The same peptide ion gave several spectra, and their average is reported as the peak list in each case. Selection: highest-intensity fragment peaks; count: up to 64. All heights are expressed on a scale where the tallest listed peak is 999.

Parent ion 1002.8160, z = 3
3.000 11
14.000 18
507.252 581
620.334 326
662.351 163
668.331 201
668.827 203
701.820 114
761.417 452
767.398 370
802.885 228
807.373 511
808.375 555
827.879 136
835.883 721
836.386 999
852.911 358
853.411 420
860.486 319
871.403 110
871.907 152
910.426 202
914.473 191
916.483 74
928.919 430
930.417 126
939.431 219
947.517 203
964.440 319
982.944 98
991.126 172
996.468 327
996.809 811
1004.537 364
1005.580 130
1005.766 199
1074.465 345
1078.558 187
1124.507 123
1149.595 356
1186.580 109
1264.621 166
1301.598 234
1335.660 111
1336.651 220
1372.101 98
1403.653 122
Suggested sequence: LVHTGPGVVSMAN[Deamidated]AGPN[Deamidated]TN[Deamidated]GSQFFIC[Carbamidomethyl]TVK (98%)
Chemical formula: C131H204N34O43S2 | Backbone bonds with an ion: 17 of 28 | Residues the ladder does not order: L1-G7, G15-N17, C26-K29
Fragment assignments:
- 507.25: y4
- 620.33: y5
- 767.40: y6
- 914.47: y7
- 1186.58: y10
- 1301.60: y11
- 701.82: y12++
- 836.39: y15++
- 871.91: y16++
- 662.35: b7
- 761.42: b8
- 860.49: b9
- 947.52: b10
- 1078.56: b11
- 1149.60: b12
- 1264.62: b13
- 1335.66: b14
- 668.33: b14++
- 802.89: b17++
- 853.41: b18++
- 939.43: b20++
- 982.94: b21++
- 827.88: y15-NH3++
- 930.42: b20-H2O++
- 1372.10: b27-H2O++
- 996.81: prec-H2O+++
- 668.83: b14++ 13C

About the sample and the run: The sample analysed here came from Zea mays. The data were collected using CID fragmentation.